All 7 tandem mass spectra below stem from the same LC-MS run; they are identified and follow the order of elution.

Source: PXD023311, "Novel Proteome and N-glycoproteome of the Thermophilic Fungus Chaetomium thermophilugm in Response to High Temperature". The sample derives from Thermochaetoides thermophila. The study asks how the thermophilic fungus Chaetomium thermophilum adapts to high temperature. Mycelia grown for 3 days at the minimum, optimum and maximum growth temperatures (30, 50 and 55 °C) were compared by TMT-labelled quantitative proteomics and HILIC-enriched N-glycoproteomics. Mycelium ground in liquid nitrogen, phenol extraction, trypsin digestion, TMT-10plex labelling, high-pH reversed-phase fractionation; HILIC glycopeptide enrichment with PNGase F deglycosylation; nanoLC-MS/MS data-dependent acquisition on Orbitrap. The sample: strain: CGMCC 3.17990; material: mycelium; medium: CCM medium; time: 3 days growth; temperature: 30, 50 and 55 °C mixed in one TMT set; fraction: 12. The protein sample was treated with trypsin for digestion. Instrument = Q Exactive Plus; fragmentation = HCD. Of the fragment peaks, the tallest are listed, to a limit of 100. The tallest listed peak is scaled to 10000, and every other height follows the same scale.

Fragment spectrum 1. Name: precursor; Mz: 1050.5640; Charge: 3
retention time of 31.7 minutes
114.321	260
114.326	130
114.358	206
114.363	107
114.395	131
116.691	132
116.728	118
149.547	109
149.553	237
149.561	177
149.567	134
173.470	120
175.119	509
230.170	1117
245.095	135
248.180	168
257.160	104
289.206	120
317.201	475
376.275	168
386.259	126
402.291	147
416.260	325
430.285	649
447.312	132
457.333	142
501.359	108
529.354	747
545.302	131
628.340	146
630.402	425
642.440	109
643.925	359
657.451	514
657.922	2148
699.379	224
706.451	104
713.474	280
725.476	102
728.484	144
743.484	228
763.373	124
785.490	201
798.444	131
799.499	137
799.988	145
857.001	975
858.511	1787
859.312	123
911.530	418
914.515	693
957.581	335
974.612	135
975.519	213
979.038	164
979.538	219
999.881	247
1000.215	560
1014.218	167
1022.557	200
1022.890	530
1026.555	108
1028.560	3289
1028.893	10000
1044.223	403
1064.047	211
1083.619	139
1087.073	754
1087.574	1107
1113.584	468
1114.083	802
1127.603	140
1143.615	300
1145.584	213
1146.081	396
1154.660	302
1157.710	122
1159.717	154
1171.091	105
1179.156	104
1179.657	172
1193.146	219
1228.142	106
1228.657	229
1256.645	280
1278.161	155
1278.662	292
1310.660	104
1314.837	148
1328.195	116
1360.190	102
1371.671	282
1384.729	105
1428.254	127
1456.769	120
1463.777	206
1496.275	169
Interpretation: (+229.16)-SLVTLDVK(+229.16)PWDDETDLVAM(+15.99)EAAVR via the M+2 peak
Confidence in the match: 99%
Stretches of unproven order: W10-D11, T14-D15, A21-V23
Assigned peaks: y1 (175.12), cleaved tag (230.17), y2-NH3 (257.16), a1 (289.21), b1 (317.20), a2 (402.29), y4 (416.26), b2 (430.29), a3 (501.36), b3 (529.35), y5 (545.30), y6-CH4SO (628.34), b4 (630.40), b8++ (657.92), y7-CH4SO (699.38), b9++ (706.45), b5-H2O (725.48), b5 (743.48), y7 (763.37), y8-CH4SO (798.44), b11++ (857.00), b6 (858.51), y9-CH4SO (911.53), b12++ (914.52), b7 (957.58), y9 (975.52), b13++ (979.04), b13++ isotope (979.54), y10-CH4SO (1026.56), precursor-CH4SO+++ (1028.56), precursor-CH4SO+++ isotope (1028.89), precursor-NH3+++ (1044.22), b15++ (1087.07), b15++ isotope (1087.57), y18-CH4SO++ (1113.58), y18-CH4SO++ isotope (1114.08), y11-CH4SO (1127.60), b16++ (1143.62), y18++ (1145.58), y18++ isotope (1146.08), b17++ (1193.15), b18++ (1228.66), y12-CH4SO (1256.65), b8 (1314.84), y13-CH4SO (1371.67)

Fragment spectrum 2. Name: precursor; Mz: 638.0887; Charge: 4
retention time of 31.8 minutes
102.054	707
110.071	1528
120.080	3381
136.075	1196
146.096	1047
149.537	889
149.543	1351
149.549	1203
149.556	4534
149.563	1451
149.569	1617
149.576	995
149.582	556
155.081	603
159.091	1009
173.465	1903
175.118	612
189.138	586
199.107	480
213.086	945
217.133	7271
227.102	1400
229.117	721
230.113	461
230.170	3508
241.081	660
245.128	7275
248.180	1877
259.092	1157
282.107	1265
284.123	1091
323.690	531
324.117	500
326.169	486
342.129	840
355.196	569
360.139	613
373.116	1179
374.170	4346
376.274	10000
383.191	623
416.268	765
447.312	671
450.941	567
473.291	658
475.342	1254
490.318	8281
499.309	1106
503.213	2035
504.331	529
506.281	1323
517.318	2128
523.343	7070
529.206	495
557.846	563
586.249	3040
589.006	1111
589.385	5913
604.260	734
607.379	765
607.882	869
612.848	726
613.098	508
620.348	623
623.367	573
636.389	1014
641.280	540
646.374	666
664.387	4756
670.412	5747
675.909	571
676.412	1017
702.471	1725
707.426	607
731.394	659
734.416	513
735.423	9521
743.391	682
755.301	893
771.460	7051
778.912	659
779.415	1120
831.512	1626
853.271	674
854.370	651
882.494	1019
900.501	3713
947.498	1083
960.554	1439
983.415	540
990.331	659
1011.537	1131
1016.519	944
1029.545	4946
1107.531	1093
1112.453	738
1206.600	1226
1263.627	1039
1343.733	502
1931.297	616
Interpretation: (+229.16)-SVTFAPDC(+57.02)VGPEVEEIVNK(+229.16) via the M+1 peak
Confidence in the match: 99%
Stretches of unproven order: S1-V2, P6-D7, P11-V13
Assigned peaks: immonium E (102.05), immonium F (120.08), cleaved tag (230.17), internal APD (284.12), internal PEV (326.17), internal PDC(+57.02) (373.12), y1 (376.27), internal VGPE (383.19), b2 (416.27), y2-NH3 (473.29), y2 (490.32), b3-H2O (499.31), b3 (517.32), internal PDC(+57.02)VG (529.21), y3 (589.39), a4 (636.39), b4-H2O (646.37), b4 (664.39), y4 (702.47), a5 (707.43), b5 (735.42), y5 (831.51), b7 (947.50), y6 (960.55), y16++ (1016.52), b8 (1107.53), b9 (1206.60), b10 (1263.63)

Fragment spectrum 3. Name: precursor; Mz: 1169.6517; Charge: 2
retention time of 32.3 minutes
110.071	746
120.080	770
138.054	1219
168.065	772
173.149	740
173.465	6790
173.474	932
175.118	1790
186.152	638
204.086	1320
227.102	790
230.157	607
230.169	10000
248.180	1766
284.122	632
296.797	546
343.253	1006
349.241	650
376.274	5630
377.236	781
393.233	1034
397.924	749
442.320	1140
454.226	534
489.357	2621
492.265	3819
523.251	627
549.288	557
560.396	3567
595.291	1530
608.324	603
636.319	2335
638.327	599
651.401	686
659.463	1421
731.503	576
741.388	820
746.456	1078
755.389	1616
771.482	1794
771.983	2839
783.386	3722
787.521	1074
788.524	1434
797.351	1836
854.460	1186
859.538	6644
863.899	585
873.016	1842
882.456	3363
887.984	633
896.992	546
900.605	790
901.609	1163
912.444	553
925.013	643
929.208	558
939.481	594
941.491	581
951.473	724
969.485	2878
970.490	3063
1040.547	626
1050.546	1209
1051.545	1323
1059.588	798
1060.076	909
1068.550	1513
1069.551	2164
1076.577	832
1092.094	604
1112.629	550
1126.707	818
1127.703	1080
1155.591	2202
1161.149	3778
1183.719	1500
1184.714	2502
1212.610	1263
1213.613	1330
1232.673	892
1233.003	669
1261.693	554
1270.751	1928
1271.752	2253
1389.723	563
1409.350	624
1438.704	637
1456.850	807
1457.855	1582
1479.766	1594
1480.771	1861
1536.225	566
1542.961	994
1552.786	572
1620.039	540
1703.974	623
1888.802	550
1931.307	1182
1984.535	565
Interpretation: (+229.16)-FN(+0.98)GSFVSVSGPELGAVAIK(+229.16)
Confidence in the match: 99%
Error: -4.2 ppm; Stretches of unproven order: P11-E12, G14-A15
Assigned peaks: immonium F (120.08), cleaved tag (230.17), internal GPE (284.12), a1 (349.24), y1 (376.27), b1 (377.24), y2 (489.36), b2 (492.27), b3 (549.29), y3 (560.40), a4 (608.32), b4 (636.32), y4 (659.46), a5 (755.39), b5 (783.39), y6 (787.52), a6 (854.46), b6 (882.46), y7 (900.61), a7 (941.49), b7-H2O (951.47), b7 (969.49), b7 isotope (970.49), b8-H2O (1050.55), b8-H2O isotope (1051.55), b8 (1068.55), y9 (1126.71), y9 isotope (1127.70), b9 (1155.59), precursor-NH3++ (1161.15), y10 (1183.72), b10 (1212.61), b10 isotope (1213.61), y11 (1270.75), y11 isotope (1271.75), b12 (1438.70), y13 (1456.85)

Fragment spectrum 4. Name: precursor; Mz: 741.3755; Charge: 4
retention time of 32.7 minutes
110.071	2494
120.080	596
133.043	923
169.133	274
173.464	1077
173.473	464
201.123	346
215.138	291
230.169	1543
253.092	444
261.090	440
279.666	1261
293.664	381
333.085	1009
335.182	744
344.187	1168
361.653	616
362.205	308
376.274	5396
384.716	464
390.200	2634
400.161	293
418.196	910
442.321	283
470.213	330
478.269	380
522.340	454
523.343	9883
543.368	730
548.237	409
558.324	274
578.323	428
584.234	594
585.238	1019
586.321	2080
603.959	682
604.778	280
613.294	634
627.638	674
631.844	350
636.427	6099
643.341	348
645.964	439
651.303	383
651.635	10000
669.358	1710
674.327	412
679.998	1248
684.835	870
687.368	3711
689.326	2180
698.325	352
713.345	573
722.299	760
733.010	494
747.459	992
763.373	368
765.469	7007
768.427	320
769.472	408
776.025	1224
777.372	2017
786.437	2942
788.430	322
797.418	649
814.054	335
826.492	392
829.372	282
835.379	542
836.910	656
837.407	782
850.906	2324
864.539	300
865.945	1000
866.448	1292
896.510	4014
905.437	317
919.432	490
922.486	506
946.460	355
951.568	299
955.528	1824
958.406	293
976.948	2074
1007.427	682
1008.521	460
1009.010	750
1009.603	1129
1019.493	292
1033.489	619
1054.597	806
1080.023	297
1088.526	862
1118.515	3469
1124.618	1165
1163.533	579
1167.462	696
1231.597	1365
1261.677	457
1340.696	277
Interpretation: (+229.16)-C(+57.02)PVTVC(+57.02)GDIHGQFHDLMELFK(+229.16) via the M+1 peak
Confidence in the match: 99%
Stretches of unproven order: P2-V3, G7-D8
Assigned peaks: immonium H (110.07), immonium F (120.08), immonium C(cam) (133.04), internal VT (201.12), cleaved tag (230.17), internal HD (253.09), internal ME (261.09), internal C(+57.02)GD (333.09), a1 (362.21), y1 (376.27), b1 (390.20), internal FHD (400.16), internal HGQF (470.21), y2 (523.34), a3 (558.32), b3 (586.32), b14+++ (613.29), y3 (636.43), b15+++ (651.64), b4-H2O (669.36), b10++ (684.84), b4 (687.37), b16+++ (689.33), b11++ (713.35), b17+++ (733.01), y4-H2O (747.46), y4 (765.47), b5-H2O (768.43), b18+++ (776.03), b12++ (777.37), b5 (786.44), y11++ (797.42), b13++ (850.91), y12++ (865.95), y12++ isotope (866.45), y5 (896.51), b14++ (919.43), y13++ (922.49), b6 (946.46), b15++ (976.95), y15++ (1008.52), b16++ (1033.49), y16-NH3++ (1080.02), y16++ (1088.53), b8 (1118.52), y7 (1124.62), b18++ (1163.53), b9 (1231.60), y8 (1261.68)

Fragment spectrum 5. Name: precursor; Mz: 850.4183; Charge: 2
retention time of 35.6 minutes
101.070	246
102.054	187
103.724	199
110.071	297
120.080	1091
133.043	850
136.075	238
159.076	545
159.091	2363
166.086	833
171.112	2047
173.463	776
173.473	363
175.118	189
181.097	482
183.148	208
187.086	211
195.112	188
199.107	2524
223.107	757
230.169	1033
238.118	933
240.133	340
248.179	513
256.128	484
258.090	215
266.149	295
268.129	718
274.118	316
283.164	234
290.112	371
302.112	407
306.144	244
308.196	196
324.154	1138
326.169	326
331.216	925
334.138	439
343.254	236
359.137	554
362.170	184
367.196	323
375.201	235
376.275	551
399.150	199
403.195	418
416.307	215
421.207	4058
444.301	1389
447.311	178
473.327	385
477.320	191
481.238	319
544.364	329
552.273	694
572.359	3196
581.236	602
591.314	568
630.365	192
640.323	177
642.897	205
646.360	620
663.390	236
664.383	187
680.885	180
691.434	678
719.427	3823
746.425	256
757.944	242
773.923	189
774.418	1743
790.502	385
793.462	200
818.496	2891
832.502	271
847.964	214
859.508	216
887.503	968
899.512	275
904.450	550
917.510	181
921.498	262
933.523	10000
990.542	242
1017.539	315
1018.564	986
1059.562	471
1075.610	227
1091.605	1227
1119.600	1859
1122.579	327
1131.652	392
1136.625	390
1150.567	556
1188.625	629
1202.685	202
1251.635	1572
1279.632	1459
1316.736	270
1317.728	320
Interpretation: (+229.16)-TIQFVDWC(+57.02)PTGF
Confidence in the match: 99%
Error: -3.4 ppm; Stretches of unproven order: none
Assigned peaks: immonium Q (101.07), immonium F (120.08), immonium C(cam) (133.04), internal TG (159.08), immonium W (159.09), y1 (166.09), internal PT-CO (171.11), internal PT-H2O (181.10), internal PT (199.11), y2 (223.11), cleaved tag (230.17), internal PTG-H2O (238.12), internal PTG (256.13), internal C(+57.02)P (258.09), internal DW-CO (274.12), internal DW (302.11), y3-H2O (306.14), y3 (324.15), b1 (331.22), internal C(+57.02)PT (359.14), internal FVD (362.17), internal QFV (375.20), y4-H2O (403.20), a2 (416.31), y4 (421.21), b2 (444.30), a3 (544.36), b3 (572.36), y5 (581.24), a4 (691.43), b4 (719.43), a5 (790.50), b5 (818.50), b6 (933.52), a7 (1091.61), b7 (1119.60), a8 (1251.64), b8 (1279.63)

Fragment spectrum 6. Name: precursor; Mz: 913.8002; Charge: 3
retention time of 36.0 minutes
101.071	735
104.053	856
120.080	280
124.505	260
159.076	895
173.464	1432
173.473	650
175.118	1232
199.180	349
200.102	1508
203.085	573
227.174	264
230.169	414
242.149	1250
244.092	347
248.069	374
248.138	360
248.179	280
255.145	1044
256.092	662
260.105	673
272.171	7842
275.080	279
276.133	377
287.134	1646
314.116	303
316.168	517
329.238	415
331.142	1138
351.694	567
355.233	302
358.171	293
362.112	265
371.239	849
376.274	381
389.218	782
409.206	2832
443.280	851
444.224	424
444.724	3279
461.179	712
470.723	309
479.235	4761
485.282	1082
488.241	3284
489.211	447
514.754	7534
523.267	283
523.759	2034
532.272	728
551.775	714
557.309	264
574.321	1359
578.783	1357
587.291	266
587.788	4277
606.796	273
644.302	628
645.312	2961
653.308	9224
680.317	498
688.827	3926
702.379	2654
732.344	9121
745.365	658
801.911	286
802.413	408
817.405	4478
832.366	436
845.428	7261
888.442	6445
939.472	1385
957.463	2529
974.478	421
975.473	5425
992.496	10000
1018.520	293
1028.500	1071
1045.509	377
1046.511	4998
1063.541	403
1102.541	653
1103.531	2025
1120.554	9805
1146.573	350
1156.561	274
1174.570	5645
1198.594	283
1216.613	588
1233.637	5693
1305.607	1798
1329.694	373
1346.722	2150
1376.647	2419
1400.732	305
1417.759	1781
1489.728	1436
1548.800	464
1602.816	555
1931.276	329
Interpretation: (+229.16)-VNMQDASAQM(+15.99)ALLQFISC(+57.02)NVPR via the M+1 peak
Confidence in the match: 90%
Stretches of unproven order: none
Assigned peaks: immonium Q (101.07), immonium M (104.05), immonium F (120.08), internal AS (159.08), y1 (175.12), internal LL-CO (199.18), internal AQ (200.10), internal LL (227.17), cleaved tag (230.17), internal LQ (242.15), internal QD (244.09), internal SC(+57.02) (248.07), internal QF-CO (248.14), y2-NH3 (255.15), internal MQ (260.11), y2 (272.17), internal C(+57.02)N (275.08), internal QF (276.13), internal SAQ (287.13), b1 (329.24), internal LLQ (355.23), internal ASAQ (358.17), internal SC(+57.02)N (362.11), y3 (371.24), internal LQF (389.22), b2 (443.28), internal SC(+57.02)NV (461.18), y4 (485.28), y8-NH3++ (488.24), y9-H2O++ (551.78), b3 (574.32), y5 (645.31), b4 (702.38), y6 (732.34), b5 (817.41), y7 (845.43), b6 (888.44), b7-H2O (957.46), y8-H2O (974.48), b7 (975.47), y8 (992.50), a8 (1018.52), b8-H2O (1028.50), b8 (1046.51), y9-H2O (1102.54), y9-NH3 (1103.53), y9 (1120.55), a9 (1146.57), b9-H2O (1156.56), b9 (1174.57), y10-NH3 (1216.61), y10 (1233.64), y11-NH3 (1329.69), y11 (1346.72), y12-NH3 (1400.73), y12 (1417.76)

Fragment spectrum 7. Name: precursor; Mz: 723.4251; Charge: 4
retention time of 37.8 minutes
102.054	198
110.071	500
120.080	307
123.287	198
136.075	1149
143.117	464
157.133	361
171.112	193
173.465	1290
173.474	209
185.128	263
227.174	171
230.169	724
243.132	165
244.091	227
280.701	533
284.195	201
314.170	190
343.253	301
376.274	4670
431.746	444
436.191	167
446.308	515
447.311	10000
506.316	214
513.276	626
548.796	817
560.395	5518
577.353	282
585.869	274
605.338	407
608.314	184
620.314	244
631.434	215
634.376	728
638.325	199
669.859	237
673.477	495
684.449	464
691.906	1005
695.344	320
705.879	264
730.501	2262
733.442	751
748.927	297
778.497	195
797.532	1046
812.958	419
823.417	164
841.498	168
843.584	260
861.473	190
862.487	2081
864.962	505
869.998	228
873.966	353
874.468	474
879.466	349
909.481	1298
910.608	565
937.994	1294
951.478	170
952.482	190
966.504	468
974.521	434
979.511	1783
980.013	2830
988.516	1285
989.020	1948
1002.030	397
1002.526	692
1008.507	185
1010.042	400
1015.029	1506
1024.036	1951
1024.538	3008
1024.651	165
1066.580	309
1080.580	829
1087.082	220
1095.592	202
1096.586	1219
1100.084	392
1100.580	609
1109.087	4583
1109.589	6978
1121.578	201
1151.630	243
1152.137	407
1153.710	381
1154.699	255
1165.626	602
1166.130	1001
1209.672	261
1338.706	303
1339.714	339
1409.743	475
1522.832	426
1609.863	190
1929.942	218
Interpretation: (+229.16)-LYQVEYALEAISHAGTAIGILAK(+229.16) via the M+1 peak
Confidence in the match: 90%
Stretches of unproven order: Y6-A7
Assigned peaks: immonium E (102.05), immonium H (110.07), immonium Y (136.08), internal IG-CO (143.12), internal AL-CO (157.13), internal IG (171.11), internal AL (185.13), internal IL (227.17), cleaved tag (230.17), internal LE (243.13), y3++ (280.70), internal IGI (284.20), internal ALE (314.17), b1 (343.25), y1 (376.27), y2 (447.31), b2 (506.32), y3 (560.40), b3 (634.38), y4 (673.48), y5 (730.50), b4 (733.44), y6 (843.58), b5 (862.49), b13-H2O++ (864.96), b13++ (873.97), b13++ isotope (874.47), b14++ (909.48), b15++ (937.99), b16-H2O++ (979.51), b16-H2O++ isotope (980.01), b16++ (988.52), b16++ isotope (989.02), b17-H2O++ (1015.03), b17++ (1024.04), b17++ isotope (1024.54), b18++ (1080.58), b7 (1096.59), b19-H2O++ (1100.08), b19-NH3++ (1100.58), b19++ (1109.09), b19++ isotope (1109.59), b20++ (1165.63), b20++ isotope (1166.13), b8 (1209.67), b9 (1338.71), b9 isotope (1339.71), b10 (1409.74), b11 (1522.83), b12 (1609.86)